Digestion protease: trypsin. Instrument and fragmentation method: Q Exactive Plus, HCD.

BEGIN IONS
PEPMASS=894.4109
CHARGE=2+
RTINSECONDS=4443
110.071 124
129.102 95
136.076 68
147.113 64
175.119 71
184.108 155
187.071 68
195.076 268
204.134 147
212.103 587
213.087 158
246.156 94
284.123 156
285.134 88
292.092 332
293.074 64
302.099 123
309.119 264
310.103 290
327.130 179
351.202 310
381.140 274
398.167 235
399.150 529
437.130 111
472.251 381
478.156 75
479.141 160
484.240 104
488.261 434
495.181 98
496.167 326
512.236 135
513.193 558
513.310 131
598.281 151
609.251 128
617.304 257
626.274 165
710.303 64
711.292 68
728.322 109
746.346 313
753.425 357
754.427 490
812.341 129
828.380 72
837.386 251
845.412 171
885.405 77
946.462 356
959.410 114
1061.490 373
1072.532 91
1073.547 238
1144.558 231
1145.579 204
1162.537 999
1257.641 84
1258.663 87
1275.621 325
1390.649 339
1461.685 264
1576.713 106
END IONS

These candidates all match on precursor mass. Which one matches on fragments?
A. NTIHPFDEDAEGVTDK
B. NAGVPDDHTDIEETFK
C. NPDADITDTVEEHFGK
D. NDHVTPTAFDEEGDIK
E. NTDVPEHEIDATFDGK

C fits best.

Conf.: 99%
Ions assigned: imm H at 110.071, y1-H2O at 129.102, y1 at 147.113, a2 at 184.108, DA internal at 187.071, b2-NH3 at 195.076, y2 at 204.134, b2 at 212.103, PD internal at 213.087, PDA internal at 284.123, HF internal at 285.134, DAD internal at 302.099, b3-H2O at 309.119, b3-NH3 at 310.103, b3 at 327.130, y3 at 351.202, b4-NH3 at 381.140, b4 at 398.167, PDAD internal at 399.150, y4 at 488.261, b5-H2O at 495.181, b5-NH3 at 496.167, PDADI internal at 512.236, b5 at 513.193, a6 at 598.281, b6-NH3 at 609.251, y5 at 617.304, b6 at 626.274, b7-NH3 at 710.303, y6 at 746.346, y15++ at 837.386, y7 at 845.412, p-H2O++ at 885.405, y8 at 946.462, y9 at 1061.490, y10 at 1162.537, y11 at 1275.621, y12 at 1390.649, y13 at 1461.685, y14 at 1576.713